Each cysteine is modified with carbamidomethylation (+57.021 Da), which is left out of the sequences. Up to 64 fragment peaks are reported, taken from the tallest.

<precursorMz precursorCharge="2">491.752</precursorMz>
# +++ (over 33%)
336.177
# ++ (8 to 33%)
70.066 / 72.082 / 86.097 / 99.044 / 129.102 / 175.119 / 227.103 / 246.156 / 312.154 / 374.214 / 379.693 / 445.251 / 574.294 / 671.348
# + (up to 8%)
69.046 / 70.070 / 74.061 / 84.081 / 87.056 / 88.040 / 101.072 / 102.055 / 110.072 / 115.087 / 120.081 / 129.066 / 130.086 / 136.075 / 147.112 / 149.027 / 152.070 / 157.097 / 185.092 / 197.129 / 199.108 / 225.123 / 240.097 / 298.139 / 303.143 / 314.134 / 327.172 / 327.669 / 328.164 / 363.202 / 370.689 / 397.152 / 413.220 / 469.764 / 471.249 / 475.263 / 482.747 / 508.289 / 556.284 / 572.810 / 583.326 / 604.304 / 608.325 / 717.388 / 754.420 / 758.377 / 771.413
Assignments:
175.119	y1 +R
246.156	y2 +A
374.214	y3 +Q
445.251	y4 +A
574.294	y5 +E
671.348	y6 +P
336.177	y6++
758.377	y7 +S
379.693	y7++
225.123	b2 +[Gln->pyro-Glu]-QL
312.154	b3 +S
556.284	y5-H2O
327.172	y6-H2O++
370.689	y7-H2O++
197.129	a2
482.747	prec-H2O++
157.097	internal SP-CO
185.092	internal SP
199.108	internal PE-CO
227.103	internal PE
298.139	internal PEA
314.134	internal SPE
70.066	Imm-P
86.097	Imm-L/I
101.072	Imm-Q
102.055	Imm-E
Peptide matches:
1. [Gln->pyro-Glu]-QLSPEAQAR | very high, 99%
Modifications: cyclisation to pyroglutamate on the N-terminus
Intensity explained: 75%
Protein match: PHD finger protein 14 (PHF14, O94880)
Species: Homo sapiens
Order not fixed by the main ion series: Q1-L2

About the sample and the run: Sample organism: Homo sapiens. The sample: strain: U2OS; treatment: hydroxyurea; time: 2 h; extract: His10-SUMO-2 conjugate purification (denaturing). Enzymatic digestion was performed using trypsin. MS2 fragmentation method: HCD.